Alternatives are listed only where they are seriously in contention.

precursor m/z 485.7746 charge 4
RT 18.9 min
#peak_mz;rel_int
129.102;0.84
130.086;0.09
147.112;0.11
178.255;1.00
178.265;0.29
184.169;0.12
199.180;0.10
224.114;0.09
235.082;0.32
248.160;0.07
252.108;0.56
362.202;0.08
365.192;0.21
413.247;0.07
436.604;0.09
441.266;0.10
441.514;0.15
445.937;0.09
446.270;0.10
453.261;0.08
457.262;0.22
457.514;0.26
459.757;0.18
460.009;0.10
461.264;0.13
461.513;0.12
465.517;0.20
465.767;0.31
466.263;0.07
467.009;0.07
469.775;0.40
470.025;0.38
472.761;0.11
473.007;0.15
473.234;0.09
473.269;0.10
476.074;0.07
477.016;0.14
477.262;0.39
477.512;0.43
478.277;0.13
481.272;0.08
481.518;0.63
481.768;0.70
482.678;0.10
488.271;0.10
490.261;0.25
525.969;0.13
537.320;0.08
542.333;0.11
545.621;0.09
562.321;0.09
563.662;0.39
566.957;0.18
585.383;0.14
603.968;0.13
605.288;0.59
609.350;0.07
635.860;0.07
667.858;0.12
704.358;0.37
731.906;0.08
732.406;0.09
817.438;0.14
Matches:
1) NHLLKNM[+15.9949]KKIVDQNTK (0.99)
Modifications: oxidation on M7 | Formula: C83H146N26O25S | Theoretical neutral mass: 1939.0673 Da | Precursor mass error: +1.0 ppm | Matched intensity: 61% | Bonds covered: 14 of 15 | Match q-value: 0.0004 | Protein: Carboxypeptidase E (CPE, P16870) | Position in protein: 209-224 | Species: Homo sapiens | Neutral mass: 1939.069 Da
Fragment ions: 147.112 [y1] | 248.160 [y2] | 362.202 [y3] | 490.261 [y4] | 605.288 [y5] | 704.358 [y6] | 817.438 [y7] | 473.269 [y8(2+)] | 537.320 [y9(2+)] | 667.858 [y11(2+)] | 731.906 [y12(2+)] | 488.271 [y12(3+)] | 525.969 [y13(3+)] | 563.662 [y14(3+)] | 609.350 [y15(3+)] | 457.262 [y15(4+)] | 252.108 [b2] | 365.192 [b3] | 478.277 [b4] | 562.321 [b9(2+)] | 445.937 [b11(3+)] | 129.102 [y1-18] | 130.086 [y1-17] | 473.234 [y4-17] | 635.860 [y11-64(2+)] | 235.082 [b2-17] | 224.114 [a2] | 469.775 [precursor-64(4+)] | 481.272 [precursor-18(4+)] | 481.518 [precursor-17(4+)] | 446.270 [b11(3+) 13C] | 457.514 [y15(4+) 13C] | 470.025 [precursor-64(4+) 13C] | 481.768 [precursor-17(4+) 13C] | 732.406 [y12(2+) 13C]

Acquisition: Source organism: Homo sapiens. No protease was added before measurement. MS/MS on Orbitrap Fusion Lumos, fragmentation by HCD.